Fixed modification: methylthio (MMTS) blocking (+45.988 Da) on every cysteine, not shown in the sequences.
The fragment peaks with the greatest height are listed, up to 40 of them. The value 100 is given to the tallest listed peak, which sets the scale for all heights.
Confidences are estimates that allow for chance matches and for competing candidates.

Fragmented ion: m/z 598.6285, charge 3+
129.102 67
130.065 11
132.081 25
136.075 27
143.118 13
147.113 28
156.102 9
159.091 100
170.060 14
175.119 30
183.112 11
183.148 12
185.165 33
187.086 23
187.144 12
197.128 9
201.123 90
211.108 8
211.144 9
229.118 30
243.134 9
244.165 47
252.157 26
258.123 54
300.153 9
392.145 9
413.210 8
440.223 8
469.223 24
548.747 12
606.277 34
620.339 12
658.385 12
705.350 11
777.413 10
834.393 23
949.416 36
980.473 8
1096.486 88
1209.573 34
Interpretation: EVAWVIFDEVHYMR, 99%
Modified residues: none; Molecular formula: C84H120N20O22S; Error: +1.7 ppm; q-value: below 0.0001; Protein match: ATP-dependent RNA helicase DOB1 (MTR4, P47047); Species: Saccharomyces cerevisiae; Precursor neutral mass: 1792.864 Da; Order not shown by the fragments: E1-V2, W4-V5, Y12-M13
Assigned peaks: immonium Y = 136.075 | immonium W = 159.091 | y(1) = 175.119 | a(2) = 201.123 | b(2)-H2O = 211.108 | b(2) = 229.118 | internal-AW = 258.123 | b(3) = 300.153 | internal-FDE = 392.145 | y(3) = 469.223 | y(8)++ = 548.747 | y(4) = 606.277 | y(5) = 705.350 | y(6) = 834.393 | y(7) = 949.416 | y(8) = 1096.486 | y(9) = 1209.573

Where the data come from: Sample organism: Saccharomyces cerevisiae. Conditions of this sample: material: whole cell lysate, affinity pulldown eluate; medium: YPD; time: mid-exponential phase. The protease here was trypsin. For these measurements the instrument was Q Exactive.